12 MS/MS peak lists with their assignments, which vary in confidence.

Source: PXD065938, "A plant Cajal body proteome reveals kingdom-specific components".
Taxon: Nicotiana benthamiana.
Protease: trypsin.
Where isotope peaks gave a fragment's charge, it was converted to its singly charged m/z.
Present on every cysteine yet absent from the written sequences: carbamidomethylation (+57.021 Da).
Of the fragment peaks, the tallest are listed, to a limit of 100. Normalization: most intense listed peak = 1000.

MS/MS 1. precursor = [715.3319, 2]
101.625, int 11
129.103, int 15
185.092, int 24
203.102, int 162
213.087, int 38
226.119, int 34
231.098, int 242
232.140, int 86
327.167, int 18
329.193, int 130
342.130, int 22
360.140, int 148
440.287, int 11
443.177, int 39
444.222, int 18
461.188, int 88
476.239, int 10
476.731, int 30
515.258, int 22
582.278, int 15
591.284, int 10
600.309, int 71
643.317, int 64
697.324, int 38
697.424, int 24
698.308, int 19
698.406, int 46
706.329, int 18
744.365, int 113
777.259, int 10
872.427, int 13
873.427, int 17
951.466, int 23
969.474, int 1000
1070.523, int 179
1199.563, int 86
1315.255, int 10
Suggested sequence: TEETPQTGAAN(deam)GPR
Reliability: confident
PTMs: deamidation on N11 | Explained intensity: 86% | Bond coverage: 9 of 13
Peak labels:
203.102: a2
213.087: b2-H2O
226.119: PQ internal
231.098: b2
327.167: TPQ internal
329.193: y3
342.130: b3-H2O
360.140: b3
443.177: b4-H2O
444.222: y4
461.188: b4
476.239: y10-H2O 2+
476.731: y10-NH3 2+
515.258: y5
591.284: y12-H2O 2+
643.317: y7
706.329: parent-H2O 2+
744.365: y8
872.427: y9
951.466: y10-H2O
969.474: y10
1070.523: y11
1199.563: y12

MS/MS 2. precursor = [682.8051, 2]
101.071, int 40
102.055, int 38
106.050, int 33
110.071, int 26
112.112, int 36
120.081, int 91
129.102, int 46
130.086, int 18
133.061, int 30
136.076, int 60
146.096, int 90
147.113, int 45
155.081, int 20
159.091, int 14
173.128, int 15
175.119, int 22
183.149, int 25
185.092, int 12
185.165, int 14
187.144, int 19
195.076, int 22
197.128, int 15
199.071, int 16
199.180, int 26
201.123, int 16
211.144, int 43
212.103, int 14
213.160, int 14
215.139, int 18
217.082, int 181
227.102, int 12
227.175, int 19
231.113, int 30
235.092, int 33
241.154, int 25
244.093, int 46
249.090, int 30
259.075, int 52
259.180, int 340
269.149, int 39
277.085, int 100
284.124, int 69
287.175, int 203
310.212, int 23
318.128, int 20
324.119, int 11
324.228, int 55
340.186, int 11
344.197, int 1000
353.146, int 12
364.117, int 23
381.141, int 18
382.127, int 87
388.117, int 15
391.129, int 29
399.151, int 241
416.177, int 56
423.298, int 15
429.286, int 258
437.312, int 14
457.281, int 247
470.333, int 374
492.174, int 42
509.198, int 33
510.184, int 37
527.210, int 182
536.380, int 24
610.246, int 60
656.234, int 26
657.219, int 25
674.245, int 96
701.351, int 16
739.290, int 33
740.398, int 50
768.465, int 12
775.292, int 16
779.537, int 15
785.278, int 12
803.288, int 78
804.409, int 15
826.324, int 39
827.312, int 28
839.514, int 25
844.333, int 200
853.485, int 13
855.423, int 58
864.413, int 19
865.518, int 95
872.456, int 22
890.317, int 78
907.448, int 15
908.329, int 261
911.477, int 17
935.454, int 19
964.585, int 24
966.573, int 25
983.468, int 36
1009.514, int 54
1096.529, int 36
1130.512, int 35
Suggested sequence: (+26)-IFGLPGEDQM(ox)ES
Reliability: fairly confident
PTMs: an acetaldehyde adduct on the N-terminus and oxidation on M10 | Explained intensity: 67% | Bond coverage: 8 of 11
Peak labels:
101.071: Imm-Q
102.055: Imm-E
106.050: y1
112.112: a1
120.081: Imm-F
155.081: PG internal
183.149: LP-CO internal
211.144: LP internal
217.082: y2-H2O
235.092: y2
244.093: DQ internal
249.090: M(ox)E-CO internal
259.075: M(ox)E-H2O internal
259.180: a2
277.085: M(ox)E internal
284.124: PGE internal
287.175: b2
318.128: y3-CH4SO
344.197: b3
364.117: y3-H2O
382.127: y3
391.129: DQM(ox) internal
399.151: PGED internal
429.286: a4
457.281: b4
492.174: y4-H2O
510.184: y4
527.210: PGEDQ internal
674.245: PGEDQM(ox) internal
740.398: b7
844.333: y8-CH4SO
855.423: b8
890.317: y8-H2O
908.329: y8
1130.512: b10

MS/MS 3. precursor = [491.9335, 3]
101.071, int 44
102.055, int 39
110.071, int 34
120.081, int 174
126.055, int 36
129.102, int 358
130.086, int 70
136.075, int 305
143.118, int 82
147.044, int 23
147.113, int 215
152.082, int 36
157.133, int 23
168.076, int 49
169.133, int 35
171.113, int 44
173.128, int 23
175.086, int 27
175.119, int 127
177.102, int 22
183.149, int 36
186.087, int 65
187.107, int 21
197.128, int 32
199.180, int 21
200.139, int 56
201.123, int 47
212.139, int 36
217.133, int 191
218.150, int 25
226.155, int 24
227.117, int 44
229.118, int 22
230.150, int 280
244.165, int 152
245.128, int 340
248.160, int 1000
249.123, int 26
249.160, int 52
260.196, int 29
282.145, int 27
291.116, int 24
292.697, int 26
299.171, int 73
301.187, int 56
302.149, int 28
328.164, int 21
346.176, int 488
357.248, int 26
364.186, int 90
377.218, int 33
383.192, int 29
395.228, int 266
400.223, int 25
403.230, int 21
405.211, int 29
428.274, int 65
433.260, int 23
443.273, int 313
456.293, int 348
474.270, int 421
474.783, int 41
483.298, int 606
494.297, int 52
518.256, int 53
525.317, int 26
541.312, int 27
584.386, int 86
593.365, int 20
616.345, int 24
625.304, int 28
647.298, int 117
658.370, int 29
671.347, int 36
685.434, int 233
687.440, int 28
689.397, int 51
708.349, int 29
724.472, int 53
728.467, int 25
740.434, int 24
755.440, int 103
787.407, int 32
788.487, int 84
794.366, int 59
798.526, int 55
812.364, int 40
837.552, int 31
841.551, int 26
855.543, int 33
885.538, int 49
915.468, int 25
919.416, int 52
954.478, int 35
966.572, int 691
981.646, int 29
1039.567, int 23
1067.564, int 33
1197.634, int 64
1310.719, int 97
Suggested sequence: YLRPQEAGW(ox)IPK
Reliability: tentative
Peak labels:
101.071: Imm-Q
102.055: Imm-E
129.102: y1-H2O
130.086: y1-NH3
136.075: Imm-Y
147.113: y1
217.133: b3 2+
226.155: y2-H2O
244.165: y2
249.160: a2
357.248: y3
433.260: b3
541.312: y4-H2O
616.345: y5
658.370: b5
787.407: b6
915.468: b8
1197.634: y10
1310.719: y11

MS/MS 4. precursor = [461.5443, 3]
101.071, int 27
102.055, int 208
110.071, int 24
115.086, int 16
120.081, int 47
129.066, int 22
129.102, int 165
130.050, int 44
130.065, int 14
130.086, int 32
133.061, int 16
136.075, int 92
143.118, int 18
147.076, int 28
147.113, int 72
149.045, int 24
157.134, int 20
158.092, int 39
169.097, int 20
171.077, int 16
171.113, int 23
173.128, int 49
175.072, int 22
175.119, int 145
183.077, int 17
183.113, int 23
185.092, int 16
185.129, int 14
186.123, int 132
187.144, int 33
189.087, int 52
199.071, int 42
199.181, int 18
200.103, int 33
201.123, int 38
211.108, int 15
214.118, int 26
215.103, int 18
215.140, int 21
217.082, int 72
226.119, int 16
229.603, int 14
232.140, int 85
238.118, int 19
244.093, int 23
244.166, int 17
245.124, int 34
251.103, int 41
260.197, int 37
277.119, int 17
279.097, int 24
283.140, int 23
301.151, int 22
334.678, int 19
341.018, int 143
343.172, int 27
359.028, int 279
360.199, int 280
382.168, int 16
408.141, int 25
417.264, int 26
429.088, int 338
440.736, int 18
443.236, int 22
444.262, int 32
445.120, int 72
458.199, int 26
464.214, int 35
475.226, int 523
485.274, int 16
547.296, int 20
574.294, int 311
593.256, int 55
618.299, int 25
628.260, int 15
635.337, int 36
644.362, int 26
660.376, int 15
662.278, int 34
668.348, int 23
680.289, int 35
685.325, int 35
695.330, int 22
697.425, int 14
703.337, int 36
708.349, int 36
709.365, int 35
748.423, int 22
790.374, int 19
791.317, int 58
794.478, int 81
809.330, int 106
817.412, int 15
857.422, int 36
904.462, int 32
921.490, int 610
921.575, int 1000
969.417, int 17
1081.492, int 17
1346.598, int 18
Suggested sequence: GKDYESEVDQGR
Reliability: leaning
Peak labels:
101.071: Imm-Q
102.055: Imm-E
136.075: Imm-Y
158.092: y1-NH3
169.097: b2-NH3
175.119: y1
186.123: b2
229.603: y4-NH3 2+
232.140: y2
238.118: y4 2+
283.140: b3-H2O
301.151: b3
343.172: y3-NH3
360.199: y3
408.141: DYE internal
458.199: y4-NH3
464.214: b4
475.226: y4
574.294: y5
593.256: b5
662.278: b6-H2O
680.289: b6
685.325: y6-H2O
703.337: y6
790.374: y7
791.317: b7-H2O
809.330: b7

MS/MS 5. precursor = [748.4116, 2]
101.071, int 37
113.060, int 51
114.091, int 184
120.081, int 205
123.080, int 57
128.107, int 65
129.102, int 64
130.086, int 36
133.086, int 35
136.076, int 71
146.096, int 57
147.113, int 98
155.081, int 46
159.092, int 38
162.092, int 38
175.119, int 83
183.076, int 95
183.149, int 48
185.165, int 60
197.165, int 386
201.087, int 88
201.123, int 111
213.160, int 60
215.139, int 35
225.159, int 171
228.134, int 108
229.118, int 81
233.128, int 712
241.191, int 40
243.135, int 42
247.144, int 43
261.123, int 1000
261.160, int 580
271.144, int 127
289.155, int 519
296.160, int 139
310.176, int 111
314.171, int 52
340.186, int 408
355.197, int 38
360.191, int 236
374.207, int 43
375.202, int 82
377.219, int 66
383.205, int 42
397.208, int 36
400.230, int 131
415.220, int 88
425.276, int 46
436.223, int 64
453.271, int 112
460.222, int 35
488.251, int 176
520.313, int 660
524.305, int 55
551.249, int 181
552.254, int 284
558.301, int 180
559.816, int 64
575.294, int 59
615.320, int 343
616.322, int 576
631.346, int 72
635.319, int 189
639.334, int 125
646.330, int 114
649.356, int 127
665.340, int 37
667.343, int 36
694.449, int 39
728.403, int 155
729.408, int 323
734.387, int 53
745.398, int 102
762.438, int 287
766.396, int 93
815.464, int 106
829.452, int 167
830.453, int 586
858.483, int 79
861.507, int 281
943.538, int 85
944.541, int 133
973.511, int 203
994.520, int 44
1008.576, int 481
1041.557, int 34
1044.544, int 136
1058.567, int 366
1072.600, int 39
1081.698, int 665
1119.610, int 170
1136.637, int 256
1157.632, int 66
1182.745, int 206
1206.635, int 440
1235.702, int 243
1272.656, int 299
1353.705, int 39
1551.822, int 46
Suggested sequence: (+26)-SFVQFVLEPLYK
Reliability: leaning
Peak labels:
101.071: Imm-Q
120.081: Imm-F
129.102: y1-H2O
130.086: y1-NH3
136.076: Imm-Y
147.113: y1
233.128: a2
261.123: b2
310.176: y2
340.186: LEP internal
360.191: b3
374.207: PLY internal
375.202: FVQ internal
453.271: LEPL internal
488.251: b4
520.313: y4
559.816: y9-H2O 2+
631.346: y5-H2O
635.319: b5
649.356: y5
734.387: b6
762.438: y6
829.452: b7-H2O
861.507: y7
1008.576: y8
1119.610: y9-NH3
1136.637: y9
1235.702: y10

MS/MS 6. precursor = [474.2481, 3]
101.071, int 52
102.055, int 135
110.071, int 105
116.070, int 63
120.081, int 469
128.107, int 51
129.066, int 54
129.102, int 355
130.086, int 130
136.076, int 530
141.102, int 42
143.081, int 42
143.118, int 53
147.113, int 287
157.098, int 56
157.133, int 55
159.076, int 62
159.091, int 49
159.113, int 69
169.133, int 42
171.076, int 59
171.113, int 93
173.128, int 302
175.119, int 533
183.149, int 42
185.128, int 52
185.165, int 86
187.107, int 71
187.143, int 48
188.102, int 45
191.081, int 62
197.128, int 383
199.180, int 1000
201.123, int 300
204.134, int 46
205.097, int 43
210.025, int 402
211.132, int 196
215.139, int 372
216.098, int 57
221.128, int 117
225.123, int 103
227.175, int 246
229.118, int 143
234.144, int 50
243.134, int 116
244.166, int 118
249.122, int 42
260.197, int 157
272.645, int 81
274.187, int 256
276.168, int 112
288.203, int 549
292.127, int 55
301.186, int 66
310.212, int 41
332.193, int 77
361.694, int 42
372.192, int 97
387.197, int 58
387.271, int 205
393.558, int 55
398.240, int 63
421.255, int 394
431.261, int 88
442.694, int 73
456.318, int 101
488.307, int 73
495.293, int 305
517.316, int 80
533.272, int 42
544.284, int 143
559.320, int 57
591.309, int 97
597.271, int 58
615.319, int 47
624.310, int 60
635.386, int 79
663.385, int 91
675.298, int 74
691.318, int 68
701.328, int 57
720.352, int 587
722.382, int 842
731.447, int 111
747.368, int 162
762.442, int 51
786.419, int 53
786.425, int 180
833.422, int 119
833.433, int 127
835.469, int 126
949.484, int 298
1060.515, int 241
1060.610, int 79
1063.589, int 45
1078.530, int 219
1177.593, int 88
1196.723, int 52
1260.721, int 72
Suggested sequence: ELVEYGPHPPPGK picked at isotope +1
Reliability: confident
PTMs: none | Explained intensity: 25% | Bond coverage: 9 of 12
Peak labels:
102.055: a1
110.071: Imm-H
129.102: y1-H2O
130.086: y1-NH3
136.076: Imm-Y
147.113: y1
187.107: y2-NH3
204.134: y2
215.139: a2
225.123: b2-H2O
243.134: b2
301.186: y3
398.240: y4
495.293: y5
615.319: y6-NH3
786.425: y8
949.484: y9
1060.515: y10-H2O
1078.530: y10
1177.593: y11

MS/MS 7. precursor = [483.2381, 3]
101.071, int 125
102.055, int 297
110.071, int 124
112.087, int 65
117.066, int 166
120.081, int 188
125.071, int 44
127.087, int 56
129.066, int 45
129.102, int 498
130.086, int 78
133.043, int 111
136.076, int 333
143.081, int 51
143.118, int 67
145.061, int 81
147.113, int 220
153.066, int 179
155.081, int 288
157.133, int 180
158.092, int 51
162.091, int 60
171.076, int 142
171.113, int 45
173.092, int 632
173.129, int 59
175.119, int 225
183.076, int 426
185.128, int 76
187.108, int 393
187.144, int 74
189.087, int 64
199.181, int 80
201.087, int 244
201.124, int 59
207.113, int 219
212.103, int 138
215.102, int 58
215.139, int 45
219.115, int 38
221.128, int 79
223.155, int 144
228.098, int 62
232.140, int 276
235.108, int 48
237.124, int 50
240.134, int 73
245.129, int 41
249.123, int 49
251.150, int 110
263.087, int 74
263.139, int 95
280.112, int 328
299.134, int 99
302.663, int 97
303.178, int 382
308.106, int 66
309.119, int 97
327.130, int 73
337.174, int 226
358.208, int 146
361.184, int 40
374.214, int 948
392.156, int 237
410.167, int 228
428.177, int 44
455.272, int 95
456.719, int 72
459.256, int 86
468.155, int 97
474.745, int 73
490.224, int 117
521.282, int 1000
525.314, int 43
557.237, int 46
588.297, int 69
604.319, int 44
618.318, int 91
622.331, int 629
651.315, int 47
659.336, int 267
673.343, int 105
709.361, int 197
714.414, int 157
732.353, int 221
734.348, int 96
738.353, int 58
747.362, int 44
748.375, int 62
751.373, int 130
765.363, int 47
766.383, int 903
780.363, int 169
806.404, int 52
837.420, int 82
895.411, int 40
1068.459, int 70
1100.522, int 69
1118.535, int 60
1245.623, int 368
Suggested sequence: AEKEEIEKEADR picked at isotope +1
Reliability: leaning
Peak labels:
102.055: Imm-E
112.087: Imm-R-NH3
158.092: y1-NH3
173.092: a2
175.119: y1
183.076: b2-H2O
201.087: b2
361.184: y3
490.224: y4
618.318: y5
747.362: y6
1100.522: y9-H2O
1118.535: y9

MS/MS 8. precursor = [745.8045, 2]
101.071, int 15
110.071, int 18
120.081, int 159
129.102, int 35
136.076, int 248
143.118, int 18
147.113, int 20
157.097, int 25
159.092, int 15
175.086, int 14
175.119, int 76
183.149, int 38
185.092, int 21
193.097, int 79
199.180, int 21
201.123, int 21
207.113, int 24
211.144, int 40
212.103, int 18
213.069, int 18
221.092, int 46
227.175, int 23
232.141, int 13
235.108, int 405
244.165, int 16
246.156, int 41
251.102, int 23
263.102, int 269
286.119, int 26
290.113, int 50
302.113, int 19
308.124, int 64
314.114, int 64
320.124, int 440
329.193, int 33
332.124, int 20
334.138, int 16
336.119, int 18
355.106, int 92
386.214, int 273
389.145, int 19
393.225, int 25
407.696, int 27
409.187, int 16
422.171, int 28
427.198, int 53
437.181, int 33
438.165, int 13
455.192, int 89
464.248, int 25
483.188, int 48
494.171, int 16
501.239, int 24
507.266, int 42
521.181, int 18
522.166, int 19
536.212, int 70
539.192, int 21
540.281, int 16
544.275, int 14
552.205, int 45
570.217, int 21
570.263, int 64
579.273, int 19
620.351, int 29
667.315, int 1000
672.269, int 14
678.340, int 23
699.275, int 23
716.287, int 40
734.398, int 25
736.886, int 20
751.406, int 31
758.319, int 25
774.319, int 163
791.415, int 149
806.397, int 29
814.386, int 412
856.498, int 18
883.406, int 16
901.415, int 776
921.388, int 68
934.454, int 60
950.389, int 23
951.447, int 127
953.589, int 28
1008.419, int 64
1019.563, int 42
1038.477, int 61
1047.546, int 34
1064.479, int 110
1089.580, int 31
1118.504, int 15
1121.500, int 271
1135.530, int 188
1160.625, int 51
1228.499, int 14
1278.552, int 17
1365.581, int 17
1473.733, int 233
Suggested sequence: DFGYSFP(ox)CDGPGR
Reliability: leaning
Peak labels:
120.081: Imm-F
136.076: Imm-Y
175.119: y1
212.103: GPG internal
232.141: y2
235.108: a2
263.102: b2
290.113: GYS-H2O internal
302.113: b3-H2O
308.124: GYS internal
320.124: b3
329.193: y3
386.214: y4
455.192: a4
483.188: b4
501.239: y5
552.205: b5-H2O
570.217: b5
699.275: b6-H2O
774.319: y7
921.388: y8
1008.419: y9
1228.499: y11

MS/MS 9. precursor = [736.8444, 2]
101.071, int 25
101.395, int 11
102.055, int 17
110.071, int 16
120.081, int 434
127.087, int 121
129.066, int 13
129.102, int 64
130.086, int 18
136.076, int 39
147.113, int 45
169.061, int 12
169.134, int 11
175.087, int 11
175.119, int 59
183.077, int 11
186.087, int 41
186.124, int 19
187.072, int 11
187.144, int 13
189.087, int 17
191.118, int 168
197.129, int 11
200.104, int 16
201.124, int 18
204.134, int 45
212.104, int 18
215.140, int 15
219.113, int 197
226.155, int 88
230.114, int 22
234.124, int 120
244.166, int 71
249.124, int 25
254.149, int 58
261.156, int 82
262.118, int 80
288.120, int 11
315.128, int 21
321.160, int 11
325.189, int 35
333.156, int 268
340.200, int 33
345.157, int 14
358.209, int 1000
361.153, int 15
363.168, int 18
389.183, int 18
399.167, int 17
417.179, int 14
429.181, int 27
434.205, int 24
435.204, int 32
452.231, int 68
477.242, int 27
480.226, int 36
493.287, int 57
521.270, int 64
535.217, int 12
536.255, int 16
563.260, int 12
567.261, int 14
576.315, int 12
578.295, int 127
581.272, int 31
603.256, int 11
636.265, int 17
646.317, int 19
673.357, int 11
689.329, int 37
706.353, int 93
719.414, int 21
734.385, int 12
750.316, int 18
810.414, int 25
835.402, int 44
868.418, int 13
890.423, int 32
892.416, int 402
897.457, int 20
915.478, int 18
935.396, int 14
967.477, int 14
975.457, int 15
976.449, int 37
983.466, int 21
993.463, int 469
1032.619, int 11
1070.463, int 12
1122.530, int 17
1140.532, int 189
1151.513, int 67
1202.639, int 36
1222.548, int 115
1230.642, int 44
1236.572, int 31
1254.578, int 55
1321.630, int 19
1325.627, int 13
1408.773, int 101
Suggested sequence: FANFTGEQGYPGGK
Reliability: confident
PTMs: none | Explained intensity: 74% | Bond coverage: 12 of 13
Peak labels:
101.071: Imm-Q
102.055: Imm-E
120.081: Imm-F
129.102: y1-H2O
130.086: y1-NH3
136.076: Imm-Y
147.113: y1
169.061: GE-H2O internal
186.087: AN internal
186.124: y2-H2O
187.072: GE internal
191.118: a2
204.134: y2
212.104: PGG internal
219.113: b2
234.124: NF-CO internal
249.124: FT internal
261.156: y3
262.118: NF internal
288.120: TGE internal
315.128: GEQ internal
333.156: b3
340.200: y4-H2O
345.157: NFT-H2O internal
358.209: y4
363.168: NFT internal
434.205: ANFT internal
452.231: a4
480.226: b4
521.270: y5
563.260: b5-H2O
578.295: y6
581.272: b5
689.329: y7-NH3
706.353: y7
750.316: b7-NH3
835.402: y8
892.416: y9
935.396: b9-NH3
975.457: y10-H2O
993.463: y10
1122.530: y11-H2O
1140.532: y11
1236.572: y12-H2O
1254.578: y12

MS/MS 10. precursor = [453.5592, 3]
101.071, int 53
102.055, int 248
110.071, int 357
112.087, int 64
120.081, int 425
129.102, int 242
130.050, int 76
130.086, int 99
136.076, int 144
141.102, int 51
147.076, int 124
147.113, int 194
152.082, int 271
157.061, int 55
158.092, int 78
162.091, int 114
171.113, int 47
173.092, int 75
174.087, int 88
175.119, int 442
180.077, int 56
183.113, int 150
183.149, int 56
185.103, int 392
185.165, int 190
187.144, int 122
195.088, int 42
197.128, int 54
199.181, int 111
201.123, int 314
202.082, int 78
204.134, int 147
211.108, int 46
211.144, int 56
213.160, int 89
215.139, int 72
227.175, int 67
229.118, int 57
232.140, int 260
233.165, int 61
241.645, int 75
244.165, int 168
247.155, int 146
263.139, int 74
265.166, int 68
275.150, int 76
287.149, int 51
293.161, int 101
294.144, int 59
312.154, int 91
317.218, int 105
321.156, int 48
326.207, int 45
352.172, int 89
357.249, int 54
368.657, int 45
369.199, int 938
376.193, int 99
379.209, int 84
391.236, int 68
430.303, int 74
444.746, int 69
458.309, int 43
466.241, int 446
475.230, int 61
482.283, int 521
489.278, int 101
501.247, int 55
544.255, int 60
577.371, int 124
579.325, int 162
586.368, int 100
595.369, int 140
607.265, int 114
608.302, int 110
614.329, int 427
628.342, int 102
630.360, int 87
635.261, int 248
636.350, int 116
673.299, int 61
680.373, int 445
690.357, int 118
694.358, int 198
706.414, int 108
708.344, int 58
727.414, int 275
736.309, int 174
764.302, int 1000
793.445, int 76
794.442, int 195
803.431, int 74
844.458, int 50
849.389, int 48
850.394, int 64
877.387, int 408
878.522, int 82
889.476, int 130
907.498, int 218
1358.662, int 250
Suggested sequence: (ac)-FRECELIHGR
Reliability: tentative
Peak labels:
102.055: Imm-E
110.071: Imm-H
112.087: Imm-R-NH3
120.081: Imm-F
158.092: y1-NH3
162.091: a1
175.119: y1
185.103: y3 2+
232.140: y2
241.645: y4 2+
352.172: y3-NH3
369.199: y3
475.230: b3
482.283: y4
595.369: y5
607.265: a4
635.261: b4
736.309: a5
764.302: b5
849.389: a6
877.387: b6
1358.662: parent

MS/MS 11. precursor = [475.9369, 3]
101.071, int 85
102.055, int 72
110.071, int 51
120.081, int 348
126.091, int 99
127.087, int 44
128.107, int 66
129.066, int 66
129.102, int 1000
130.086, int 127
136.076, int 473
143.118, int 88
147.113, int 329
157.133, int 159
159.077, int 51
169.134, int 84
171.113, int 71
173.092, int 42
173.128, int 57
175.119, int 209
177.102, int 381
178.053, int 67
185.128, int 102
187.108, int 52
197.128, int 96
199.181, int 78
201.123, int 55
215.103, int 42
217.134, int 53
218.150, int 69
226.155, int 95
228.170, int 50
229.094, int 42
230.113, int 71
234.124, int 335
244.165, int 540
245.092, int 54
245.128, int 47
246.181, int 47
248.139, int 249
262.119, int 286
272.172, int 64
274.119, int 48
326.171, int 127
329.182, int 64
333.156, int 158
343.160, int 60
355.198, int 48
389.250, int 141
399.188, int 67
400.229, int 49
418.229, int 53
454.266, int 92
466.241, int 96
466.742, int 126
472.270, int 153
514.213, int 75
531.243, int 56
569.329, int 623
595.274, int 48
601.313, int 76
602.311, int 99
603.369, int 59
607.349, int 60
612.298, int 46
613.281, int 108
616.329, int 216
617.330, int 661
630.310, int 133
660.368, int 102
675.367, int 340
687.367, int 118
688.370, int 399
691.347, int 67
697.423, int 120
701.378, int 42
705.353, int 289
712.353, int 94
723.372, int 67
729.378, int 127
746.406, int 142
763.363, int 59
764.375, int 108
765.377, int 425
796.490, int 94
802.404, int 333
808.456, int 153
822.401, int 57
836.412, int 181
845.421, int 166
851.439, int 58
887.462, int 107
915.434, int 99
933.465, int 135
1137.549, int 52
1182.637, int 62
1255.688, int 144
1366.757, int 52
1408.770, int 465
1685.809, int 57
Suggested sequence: (ac)-KDGSTVVKPVEPK
Reliability: fairly confident
PTMs: acetylation on the N-terminus | Explained intensity: 31% | Bond coverage: 9 of 12
Peak labels:
102.055: Imm-E
129.102: y1-H2O
130.086: y1-NH3
143.118: a1
147.113: y1
171.113: b1
187.108: y3 2+
226.155: y2-H2O
244.165: y2
326.171: PVE internal
343.160: b3
355.198: y3-H2O
454.266: y4-H2O
514.213: b5-NH3
531.243: b5
569.329: y5
602.311: a6
612.298: b6-H2O
613.281: b6-NH3
630.310: b6
697.423: y6
701.378: a7
712.353: b7-NH3
729.378: b7
796.490: y7
1182.637: b11
1255.688: y12

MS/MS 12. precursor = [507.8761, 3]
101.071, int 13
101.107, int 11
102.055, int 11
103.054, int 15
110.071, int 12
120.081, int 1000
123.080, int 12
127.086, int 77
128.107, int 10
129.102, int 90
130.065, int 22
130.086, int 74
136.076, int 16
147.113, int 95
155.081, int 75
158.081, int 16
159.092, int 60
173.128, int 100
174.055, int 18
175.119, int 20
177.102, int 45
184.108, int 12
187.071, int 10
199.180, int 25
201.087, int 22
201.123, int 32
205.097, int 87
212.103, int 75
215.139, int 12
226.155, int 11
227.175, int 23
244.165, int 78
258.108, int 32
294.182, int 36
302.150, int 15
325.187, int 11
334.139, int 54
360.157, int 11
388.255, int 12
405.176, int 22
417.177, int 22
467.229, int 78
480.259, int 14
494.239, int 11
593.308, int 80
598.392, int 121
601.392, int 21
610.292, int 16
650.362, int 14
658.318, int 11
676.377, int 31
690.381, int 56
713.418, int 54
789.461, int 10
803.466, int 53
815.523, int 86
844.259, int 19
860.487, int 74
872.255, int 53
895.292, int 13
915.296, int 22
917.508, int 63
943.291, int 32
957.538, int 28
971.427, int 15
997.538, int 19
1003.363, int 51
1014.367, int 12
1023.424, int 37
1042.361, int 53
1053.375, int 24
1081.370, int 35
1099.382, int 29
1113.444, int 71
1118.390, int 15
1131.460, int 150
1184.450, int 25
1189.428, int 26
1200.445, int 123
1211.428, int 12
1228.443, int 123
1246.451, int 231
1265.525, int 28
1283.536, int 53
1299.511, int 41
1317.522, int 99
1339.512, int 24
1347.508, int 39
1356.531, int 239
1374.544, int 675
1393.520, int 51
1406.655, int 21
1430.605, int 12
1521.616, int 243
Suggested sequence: FGADCGPEAVWFK + a calcium ion in place of two protons (+37.947 Da) (site open)
Reliability: fairly confident
Peak labels:
101.107: Imm-K
120.081: Imm-F
127.086: GP-CO internal
129.102: y1-H2O
130.086: y1-NH3
147.113: y1
155.081: GP internal
159.092: Imm-W
177.102: a2
187.071: AD internal
205.097: b2
294.182: y2
480.259: y3
650.362: y5
844.259: a8
872.255: b8
915.296: a9
943.291: b9
971.427: y8
1014.367: a10
1042.361: b10
1113.444: y9-H2O
1131.460: y9
1200.445: a11
1228.443: b11
1299.511: y11-H2O
1317.522: y11
1356.531: y12-H2O
1374.544: y12
1521.616: parent